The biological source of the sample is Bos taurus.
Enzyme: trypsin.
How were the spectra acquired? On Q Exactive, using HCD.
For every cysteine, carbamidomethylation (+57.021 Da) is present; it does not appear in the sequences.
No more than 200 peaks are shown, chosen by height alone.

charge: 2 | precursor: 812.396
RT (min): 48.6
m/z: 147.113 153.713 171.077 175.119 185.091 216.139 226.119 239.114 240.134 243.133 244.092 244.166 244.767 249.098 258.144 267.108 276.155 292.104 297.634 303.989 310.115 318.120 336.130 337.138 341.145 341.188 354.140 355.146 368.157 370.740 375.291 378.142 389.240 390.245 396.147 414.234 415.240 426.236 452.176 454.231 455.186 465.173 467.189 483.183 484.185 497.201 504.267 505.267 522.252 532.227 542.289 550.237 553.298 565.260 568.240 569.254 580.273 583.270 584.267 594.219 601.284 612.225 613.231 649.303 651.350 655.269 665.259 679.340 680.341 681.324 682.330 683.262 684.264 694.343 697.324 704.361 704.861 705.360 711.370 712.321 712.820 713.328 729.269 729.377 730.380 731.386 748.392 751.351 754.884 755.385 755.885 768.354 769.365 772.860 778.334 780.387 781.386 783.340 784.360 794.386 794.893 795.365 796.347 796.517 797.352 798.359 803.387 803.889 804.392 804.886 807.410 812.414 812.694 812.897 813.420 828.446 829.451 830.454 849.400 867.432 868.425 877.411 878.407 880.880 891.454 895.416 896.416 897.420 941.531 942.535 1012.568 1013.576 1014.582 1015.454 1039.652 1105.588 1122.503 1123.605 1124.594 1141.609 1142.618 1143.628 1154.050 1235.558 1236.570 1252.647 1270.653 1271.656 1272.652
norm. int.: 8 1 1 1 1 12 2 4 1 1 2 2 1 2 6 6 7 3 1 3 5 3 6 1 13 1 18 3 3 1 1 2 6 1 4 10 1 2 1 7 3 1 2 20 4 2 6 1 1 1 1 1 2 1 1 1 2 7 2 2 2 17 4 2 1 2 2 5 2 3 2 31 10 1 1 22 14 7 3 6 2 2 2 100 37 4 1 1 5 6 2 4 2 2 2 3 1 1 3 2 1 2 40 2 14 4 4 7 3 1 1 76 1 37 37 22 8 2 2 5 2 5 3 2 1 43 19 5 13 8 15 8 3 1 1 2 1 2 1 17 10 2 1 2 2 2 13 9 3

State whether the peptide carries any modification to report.
None.

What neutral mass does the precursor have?
A neutral mass of 1622.777 Da follows from (m/z − 1.00728) × 2.

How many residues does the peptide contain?
It contains 14 residues.

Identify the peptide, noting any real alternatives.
{"DTHEEALVPQDIEK": 0.99}

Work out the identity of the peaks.
y1 = 147.113, y2 = 276.155, y3 = 389.240, y4 = 504.267, y6 = 729.377, y7 = 828.446, y8 = 941.531, y9 = 1012.568, y10 = 1141.609, y11 = 1270.653, y12^2 = 704.361, y13^2 = 754.884, b3 = 354.140, b4 = 483.183, b5 = 612.225, b6 = 683.262, b7 = 796.347, b8 = 895.416, b11 = 1235.558, y2-H2O = 258.144, y6-H2O = 711.370, y10-H2O = 1123.605, y10-NH3 = 1124.594, y11-H2O = 1252.647, b3-H2O = 336.130, b4-H2O = 465.173, b5-H2O = 594.219, b6-H2O = 665.259, b7-H2O = 778.334, b8-H2O = 877.411, a4 = 455.186, a6 = 655.269, a7 = 768.354, p-H2O^2 = 803.387, p-NH3^2 = 803.889, int. PQ = 226.119, int. TH = 239.114, int. IE = 243.133, int. QD = 244.092, int. HE-H2O = 249.098, int. HE = 267.108, int. PQD = 341.145, int. THE = 368.157, int. PQDI = 454.231, int. HEEA = 467.189, int. THEE = 497.201, int. PQDIE = 583.270, b3 13C = 355.146, y3 13C = 390.245, b4 13C = 484.185, y4 13C = 505.267, b5 13C = 613.231, b6 13C = 684.264, y12^2 13C = 704.861, y12^2 13C2 = 705.360, y6 13C = 730.380, y6 13C2 = 731.386, y13^2 13C = 755.385, y13^2 13C2 = 755.885, b7 13C = 797.352, b7 13C2 = 798.359, p-NH3^2 13C = 804.392, y7 13C = 829.451, y7 13C2 = 830.454, b8-H2O 13C = 878.407, b8 13C = 896.416, b8 13C2 = 897.420, y8 13C = 942.535, y9 13C = 1013.576, y9 13C2 = 1014.582, y10 13C = 1142.618, y10 13C2 = 1143.628, b11 13C = 1236.570, y11 13C = 1271.656, y11 13C2 = 1272.652

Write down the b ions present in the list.
b3, b4, b5, b6, b7, b8 and b11.

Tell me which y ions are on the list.
y1, y2, y3, y4, y6, y7, y8, y9, y10, y11, y12 and y13.

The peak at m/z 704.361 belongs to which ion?
m/z 704.361 is identified as y12^2, representing the last 12 residues (HEEALVPQDIEK), charge 2+.